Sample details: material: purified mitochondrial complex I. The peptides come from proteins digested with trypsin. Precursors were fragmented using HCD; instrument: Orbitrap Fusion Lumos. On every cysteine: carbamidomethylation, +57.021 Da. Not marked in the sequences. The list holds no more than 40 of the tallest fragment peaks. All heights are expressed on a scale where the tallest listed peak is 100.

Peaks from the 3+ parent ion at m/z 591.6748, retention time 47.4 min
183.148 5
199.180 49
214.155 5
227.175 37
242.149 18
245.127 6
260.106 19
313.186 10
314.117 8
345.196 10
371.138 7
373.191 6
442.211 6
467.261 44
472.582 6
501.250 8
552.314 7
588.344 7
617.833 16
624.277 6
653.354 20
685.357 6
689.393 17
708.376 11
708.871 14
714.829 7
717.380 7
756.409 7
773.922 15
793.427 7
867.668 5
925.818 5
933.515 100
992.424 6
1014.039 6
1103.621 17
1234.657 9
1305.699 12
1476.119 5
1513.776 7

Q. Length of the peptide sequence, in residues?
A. A total of 16 residues.

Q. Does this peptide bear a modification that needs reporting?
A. No, there is none to report.

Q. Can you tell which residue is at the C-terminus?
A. D (aspartate).

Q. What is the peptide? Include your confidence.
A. LLLQAMGLPFTGKIRD (confident, 99%)

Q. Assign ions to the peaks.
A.
| m/z | ion |
|---|---|
| 933.515 | y8 |
| 199.180 | a2 |
| 467.261 | y8^2+ |
| 227.175 | b2 |
| 653.354 | y12^2+ |
| 260.106 | AMG internal |
| 242.149 | LQ internal |
| 689.393 | y6 |
| 1103.621 | y10 |
| 617.833 | y11^2+ |
| 773.922 | y14^2+ |
| 708.871 | y13-NH3^2+ |
| 1305.699 | y12 |
| 708.376 | y13-H2O^2+ |
| 313.186 | LQA internal |
| 345.196 | y6^2+ |
| 1234.657 | y11 |
| 588.344 | y5 |
| 552.314 | y10^2+ |
| 717.380 | y13^2+ |
| 245.127 | PF internal |
| 373.191 | AMGL internal |
| 214.155 | LQ-CO internal |

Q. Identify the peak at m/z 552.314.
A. Identity of m/z 552.314: y10^2+ - the last 10 residues (GLPFTGKIRD), charge 2+.

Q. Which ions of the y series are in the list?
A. y5, y6, y8, y10, y11, y12, y13 and y14.